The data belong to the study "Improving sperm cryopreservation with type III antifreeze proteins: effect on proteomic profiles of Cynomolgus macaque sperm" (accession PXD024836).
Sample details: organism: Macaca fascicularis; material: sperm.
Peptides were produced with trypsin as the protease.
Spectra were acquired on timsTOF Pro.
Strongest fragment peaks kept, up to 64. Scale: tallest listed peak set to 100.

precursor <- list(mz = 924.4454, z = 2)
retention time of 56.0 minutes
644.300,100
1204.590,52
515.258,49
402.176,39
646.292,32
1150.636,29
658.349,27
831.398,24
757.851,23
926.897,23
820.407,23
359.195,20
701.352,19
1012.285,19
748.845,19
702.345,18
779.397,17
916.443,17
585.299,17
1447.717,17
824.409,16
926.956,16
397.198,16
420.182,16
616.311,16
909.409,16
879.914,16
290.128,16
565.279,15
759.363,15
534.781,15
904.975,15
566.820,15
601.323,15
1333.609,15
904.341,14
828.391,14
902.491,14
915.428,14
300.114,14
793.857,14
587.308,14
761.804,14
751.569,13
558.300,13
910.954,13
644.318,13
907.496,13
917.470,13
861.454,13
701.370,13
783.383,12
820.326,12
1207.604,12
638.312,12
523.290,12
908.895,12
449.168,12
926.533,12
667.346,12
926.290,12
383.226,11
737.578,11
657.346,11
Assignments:
| m/z | ion |
|---|---|
| 1204.590 | y11 |
| 402.176 | b3 |
| 515.258 | b4 |
| 644.300 | b5 |
Shortlist:
1. C(+57.02)LQLEPDLTNVMATSR (leaning, 80%)